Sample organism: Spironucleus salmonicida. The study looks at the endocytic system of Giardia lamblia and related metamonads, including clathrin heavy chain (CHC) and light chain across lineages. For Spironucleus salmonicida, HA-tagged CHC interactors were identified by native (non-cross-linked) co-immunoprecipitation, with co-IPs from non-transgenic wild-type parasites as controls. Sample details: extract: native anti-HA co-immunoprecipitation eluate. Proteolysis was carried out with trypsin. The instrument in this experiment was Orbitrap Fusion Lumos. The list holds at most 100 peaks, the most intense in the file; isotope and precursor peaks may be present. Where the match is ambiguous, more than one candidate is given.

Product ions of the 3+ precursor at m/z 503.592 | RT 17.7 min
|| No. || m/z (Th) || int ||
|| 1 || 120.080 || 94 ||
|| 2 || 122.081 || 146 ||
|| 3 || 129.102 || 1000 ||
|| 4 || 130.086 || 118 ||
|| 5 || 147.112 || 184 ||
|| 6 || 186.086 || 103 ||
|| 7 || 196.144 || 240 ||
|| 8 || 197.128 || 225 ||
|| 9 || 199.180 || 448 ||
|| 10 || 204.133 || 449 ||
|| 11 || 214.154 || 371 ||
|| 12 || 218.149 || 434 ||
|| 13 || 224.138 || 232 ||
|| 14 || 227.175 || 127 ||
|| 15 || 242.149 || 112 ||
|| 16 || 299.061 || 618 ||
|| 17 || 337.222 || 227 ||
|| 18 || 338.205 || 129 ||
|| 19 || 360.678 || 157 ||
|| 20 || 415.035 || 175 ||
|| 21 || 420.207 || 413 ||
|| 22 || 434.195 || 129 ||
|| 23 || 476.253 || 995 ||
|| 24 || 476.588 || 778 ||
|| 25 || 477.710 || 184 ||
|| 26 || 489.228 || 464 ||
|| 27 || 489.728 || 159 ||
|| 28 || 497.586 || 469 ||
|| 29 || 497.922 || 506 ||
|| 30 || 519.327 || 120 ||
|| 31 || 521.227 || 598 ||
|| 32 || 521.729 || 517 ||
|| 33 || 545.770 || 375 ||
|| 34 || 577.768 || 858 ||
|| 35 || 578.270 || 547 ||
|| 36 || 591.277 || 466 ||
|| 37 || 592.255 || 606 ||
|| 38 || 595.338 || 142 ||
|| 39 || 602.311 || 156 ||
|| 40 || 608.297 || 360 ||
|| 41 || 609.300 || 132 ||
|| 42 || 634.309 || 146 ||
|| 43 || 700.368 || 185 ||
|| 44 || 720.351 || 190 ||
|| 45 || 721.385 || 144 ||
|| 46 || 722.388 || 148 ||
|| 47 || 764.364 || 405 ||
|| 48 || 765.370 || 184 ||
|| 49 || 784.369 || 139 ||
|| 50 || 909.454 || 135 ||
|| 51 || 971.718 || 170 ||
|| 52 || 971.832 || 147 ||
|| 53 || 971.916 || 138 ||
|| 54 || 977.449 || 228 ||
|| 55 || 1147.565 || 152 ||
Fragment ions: 147.112 (y1+ +K), 204.133 (y2+ +G), 420.207 (y4+ +SE), 592.255 (y6+ +GD), 720.351 (y7+ +K), 360.678 (y7++), 434.195 (y8++ +M(ox)), 477.710 (y9++ +S), 521.227 (y10++ +S), 577.768 (y11++ +I), 634.309 (y12++ +I), 242.149 (b2+ +QL), 129.102 (y1-H2O+), 130.086 (y1-NH3+), 977.449 (y10-CH4SO+), 489.228 (y10-CH4SO++), 545.770 (y11-CH4SO++), 602.311 (y12-CH4SO++), 224.138 (b2-H2O+), 337.222 (b3-H2O+), 338.205 (b3-NH3+), 214.154 (a2+), 497.586 (precursor-H2O+++), 199.180 (int LI-CO), 227.175 (int LI), 489.728 (y10-CH4SO++ isotope), 497.922 (precursor-H2O+++ isotope), 521.729 (y10++ isotope), 578.270 (y11++ isotope)
Matches:
1. QLIISSM(ox)KGDSEGK, probability 99%
Modifications: oxidation on M7
Molecular formula: C62H109N17O24S
Calculated monoisotopic mass: 1507.7552 Da
Matched intensity: 59%
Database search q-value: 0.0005
Taxon: Spironucleus salmonicida
Residues whose order the peaks leave open: Q1-L2, G9-D10, S11-E12